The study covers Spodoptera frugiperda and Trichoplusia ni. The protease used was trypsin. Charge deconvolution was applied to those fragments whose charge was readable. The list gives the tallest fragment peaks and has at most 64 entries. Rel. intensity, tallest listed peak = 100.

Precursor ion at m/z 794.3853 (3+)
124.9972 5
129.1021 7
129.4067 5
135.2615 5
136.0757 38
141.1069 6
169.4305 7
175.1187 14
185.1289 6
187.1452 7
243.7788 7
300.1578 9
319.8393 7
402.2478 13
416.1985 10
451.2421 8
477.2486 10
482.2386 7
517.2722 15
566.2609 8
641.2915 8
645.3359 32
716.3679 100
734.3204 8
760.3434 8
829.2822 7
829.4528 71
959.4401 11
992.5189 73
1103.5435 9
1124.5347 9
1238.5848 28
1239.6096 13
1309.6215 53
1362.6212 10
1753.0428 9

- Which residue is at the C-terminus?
  The residue is arginine (R).

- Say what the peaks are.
  - 716.3679: y6
- 992.5189: y8
- 829.4528: y7
- 1309.6215: y11
- 136.0757: immonium Y
- 645.3359: y5
- 1238.5848: y10
- 517.2722: y4
- 175.1187: y1
- 402.2478: y3
- 959.4401: b10
- 300.1578: int. IAD
- 760.3434: b8
- 185.1289: int. IA

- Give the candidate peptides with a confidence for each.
  TAEQATSAAQIADMYLAQDQVR (prob. 99%)

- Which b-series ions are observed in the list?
  b8 and b10.

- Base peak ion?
  The peak at m/z 716.3679 is the ion y6, which here means the last 6 residues (AQDQVR), charge 1+.